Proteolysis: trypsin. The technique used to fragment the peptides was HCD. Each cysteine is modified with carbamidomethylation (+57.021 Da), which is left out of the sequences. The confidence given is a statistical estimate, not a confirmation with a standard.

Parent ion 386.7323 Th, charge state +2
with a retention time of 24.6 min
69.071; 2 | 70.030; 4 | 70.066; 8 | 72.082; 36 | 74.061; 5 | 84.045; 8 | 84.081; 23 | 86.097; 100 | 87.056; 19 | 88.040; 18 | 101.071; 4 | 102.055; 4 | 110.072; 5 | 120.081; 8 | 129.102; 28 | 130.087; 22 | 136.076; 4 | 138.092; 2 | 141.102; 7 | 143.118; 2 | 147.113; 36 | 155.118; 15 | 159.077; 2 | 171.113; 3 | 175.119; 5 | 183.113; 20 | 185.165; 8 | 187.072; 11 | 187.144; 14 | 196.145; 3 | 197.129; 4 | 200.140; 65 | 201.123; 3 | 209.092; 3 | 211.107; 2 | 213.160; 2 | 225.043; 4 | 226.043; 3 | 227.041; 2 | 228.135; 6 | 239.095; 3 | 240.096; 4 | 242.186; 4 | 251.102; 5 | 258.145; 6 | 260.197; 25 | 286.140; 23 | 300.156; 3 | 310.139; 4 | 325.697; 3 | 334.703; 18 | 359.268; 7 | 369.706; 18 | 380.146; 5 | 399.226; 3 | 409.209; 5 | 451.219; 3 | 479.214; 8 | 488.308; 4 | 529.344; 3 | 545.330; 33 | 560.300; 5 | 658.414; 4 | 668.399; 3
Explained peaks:
mz,ion
72.082,immonium V
84.045,immonium E-H2O
84.081,immonium K-NH3
86.097,immonium L/I
87.056,a1
102.055,immonium E
129.102,y1-H2O
130.087,y1-NH3
143.118,int(LG-CO)
147.113,y1
159.077,int(GE-CO)
171.113,int(LG)
185.165,int(VL-CO)
187.072,int(GE)
200.140,a2
211.107,b2-NH3
213.160,int(VL)
228.135,b2
242.186,y2-H2O
260.197,y2
286.140,int(GEV)
300.156,int(LGE)
359.268,y3
399.226,int(LGEV)
488.308,y4
545.330,y5
658.414,y6
Match: NLGEVLK
Posterior probability: 0.99
PTMs: none | Molecular formula: C34H61N9O11 | Mass error: +1.3 ppm | Explained intensity: 67% | Bond coverage: 6 of 6 | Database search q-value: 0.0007 | Precursor neutral mass: 771.450 Da | Order taken from the database: none